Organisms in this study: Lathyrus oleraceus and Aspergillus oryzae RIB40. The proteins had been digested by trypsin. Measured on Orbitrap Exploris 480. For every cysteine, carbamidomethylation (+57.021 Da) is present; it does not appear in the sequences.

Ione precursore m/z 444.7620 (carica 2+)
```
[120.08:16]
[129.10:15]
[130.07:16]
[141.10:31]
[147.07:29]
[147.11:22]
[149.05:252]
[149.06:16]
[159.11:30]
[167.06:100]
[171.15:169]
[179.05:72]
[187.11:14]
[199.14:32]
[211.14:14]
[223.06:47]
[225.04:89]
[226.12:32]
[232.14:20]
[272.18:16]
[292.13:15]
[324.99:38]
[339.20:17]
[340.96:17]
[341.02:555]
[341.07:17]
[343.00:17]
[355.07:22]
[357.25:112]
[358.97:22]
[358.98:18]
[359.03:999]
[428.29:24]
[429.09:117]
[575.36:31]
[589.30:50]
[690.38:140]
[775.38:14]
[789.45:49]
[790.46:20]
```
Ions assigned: 120.08 = immonium F, 129.10 = y1-H2O, 147.11 = y1, 171.15 = a2, 199.14 = b2, 357.25 = y3, 428.29 = y4, 575.36 = y5, 690.38 = y6, 789.45 = y7
What it could be: {"VVDFAPLK": 0.99}
Molecular formula: C43H69N9O11 | Share of listed intensity explained: 18% | Cleavages seen: 6 of 7 | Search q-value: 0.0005 | Protein match: DNA, SC111 (AO090701000353, Q2U8N8) | Species: Aspergillus oryzae | Neutral mass: 887.509 Da | Order taken from the database: P6-L7